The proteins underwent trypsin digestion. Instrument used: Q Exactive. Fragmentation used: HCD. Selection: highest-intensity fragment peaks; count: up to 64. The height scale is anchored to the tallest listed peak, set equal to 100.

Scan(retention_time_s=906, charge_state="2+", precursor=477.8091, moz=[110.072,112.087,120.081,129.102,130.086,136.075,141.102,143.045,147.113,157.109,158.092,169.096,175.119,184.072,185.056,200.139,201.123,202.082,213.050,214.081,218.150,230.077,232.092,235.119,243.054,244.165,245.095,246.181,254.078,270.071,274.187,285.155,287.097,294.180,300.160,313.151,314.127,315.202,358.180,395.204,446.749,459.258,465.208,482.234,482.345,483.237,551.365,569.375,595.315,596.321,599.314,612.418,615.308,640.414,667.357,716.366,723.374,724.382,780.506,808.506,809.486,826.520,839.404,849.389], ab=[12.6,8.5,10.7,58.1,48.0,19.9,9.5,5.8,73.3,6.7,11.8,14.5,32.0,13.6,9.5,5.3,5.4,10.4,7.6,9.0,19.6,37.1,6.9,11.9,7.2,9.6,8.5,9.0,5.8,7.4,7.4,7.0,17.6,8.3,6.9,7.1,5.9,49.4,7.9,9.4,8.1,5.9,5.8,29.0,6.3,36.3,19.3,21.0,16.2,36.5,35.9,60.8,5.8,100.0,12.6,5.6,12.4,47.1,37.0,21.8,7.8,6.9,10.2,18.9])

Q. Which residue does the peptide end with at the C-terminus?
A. K (lysine).

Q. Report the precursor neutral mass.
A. Subtract 1.00728 from the m/z and multiply the result by 2: 953.604 Da.

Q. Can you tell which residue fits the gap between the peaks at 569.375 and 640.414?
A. The observed gap, 71.039, agrees with the residue mass of alanine (A), 71.037.

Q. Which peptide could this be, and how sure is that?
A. RVIISAPAK
Estimated confidence: 0.99

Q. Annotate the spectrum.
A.
Imm-R-NH3: 112.087
y1-H2O+: 129.102
y1-NH3+: 130.086
y1+: 147.113
y2-H2O+: 200.139
y2-NH3+: 201.123
y2+: 218.150
y3+: 315.202
b4+: 482.345
b5-H2O+: 551.365
b5+: 569.375
a6+: 612.418
b6+: 640.414
a8+: 780.506
b8+: 808.506

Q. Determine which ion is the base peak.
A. m/z 640.414: b6+, the first 6 residues (RVIISA), charge 1+.

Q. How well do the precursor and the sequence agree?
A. The error is +1.5 ppm, given a calculated m/z of 477.8084.

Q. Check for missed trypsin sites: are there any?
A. missed=1; after R1.